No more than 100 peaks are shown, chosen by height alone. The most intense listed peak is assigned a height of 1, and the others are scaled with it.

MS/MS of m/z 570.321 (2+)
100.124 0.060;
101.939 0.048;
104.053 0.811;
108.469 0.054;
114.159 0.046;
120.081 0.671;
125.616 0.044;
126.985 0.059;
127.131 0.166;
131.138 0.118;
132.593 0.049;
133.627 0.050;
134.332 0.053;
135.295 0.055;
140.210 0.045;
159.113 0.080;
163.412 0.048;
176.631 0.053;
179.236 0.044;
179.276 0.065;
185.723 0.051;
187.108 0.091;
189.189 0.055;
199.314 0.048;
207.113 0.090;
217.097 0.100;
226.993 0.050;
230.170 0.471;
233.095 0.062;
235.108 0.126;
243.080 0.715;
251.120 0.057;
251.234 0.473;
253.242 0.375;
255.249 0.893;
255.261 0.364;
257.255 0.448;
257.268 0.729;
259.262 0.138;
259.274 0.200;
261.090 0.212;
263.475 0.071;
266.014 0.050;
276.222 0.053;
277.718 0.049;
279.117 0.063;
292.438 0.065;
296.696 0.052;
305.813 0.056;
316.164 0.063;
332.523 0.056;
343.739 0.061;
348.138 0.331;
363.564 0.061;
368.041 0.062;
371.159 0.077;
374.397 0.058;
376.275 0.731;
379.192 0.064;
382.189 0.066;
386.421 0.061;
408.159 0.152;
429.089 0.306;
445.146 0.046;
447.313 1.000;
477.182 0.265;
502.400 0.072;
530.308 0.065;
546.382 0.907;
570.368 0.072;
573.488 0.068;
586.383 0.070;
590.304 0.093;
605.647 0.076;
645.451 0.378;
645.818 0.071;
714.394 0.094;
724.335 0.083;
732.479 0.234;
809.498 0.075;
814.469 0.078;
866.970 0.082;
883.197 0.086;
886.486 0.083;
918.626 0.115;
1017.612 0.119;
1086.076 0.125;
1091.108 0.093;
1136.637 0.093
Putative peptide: [Acetyl]-SMFSVVAK[TMT6plex]
Confidence: high, 99%
Calculated monoisotopic mass: 1138.6259 Da | Bond coverage: 6 of 7 | Source protein: Cytochrome c oxidase subunit NDUFA4 (A0A3Q2CG28) | Location: 2-9 | Taxon: Cyprinodon variegatus | Observed mass: 1138.627 Da
Marked peaks:
m/z 376.275: y1
m/z 447.313: y2
m/z 546.382: y3
m/z 645.451: y4
m/z 732.479: y5
m/z 261.090: b2
m/z 408.159: b3
m/z 243.080: b2-H2O
m/z 477.182: b4-H2O
m/z 233.095: a2
m/z 159.113: internal SV-CO
m/z 187.108: internal SV
m/z 207.113: internal FS-CO
m/z 217.097: internal FS-H2O
m/z 235.108: internal FS
m/z 251.120: internal MF-CO
m/z 279.117: internal MF
m/z 104.053: immonium M
m/z 120.081: immonium F
m/z 230.170: intact tag
m/z 127.131: tag reporter
m/z 131.138: tag reporter

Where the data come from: Organism of origin: Cyprinodon variegatus. Recorded for this sample: run type: fraction series; material: liver; sex: male; TMT mix: 5 ethinyl estradiol 100 ng/L pools and 5 solvent control (DMSO) pools; time: 7 days exposure. Proteolysis: trypsin. Instrument of acquisition: LTQ Orbitrap Elite.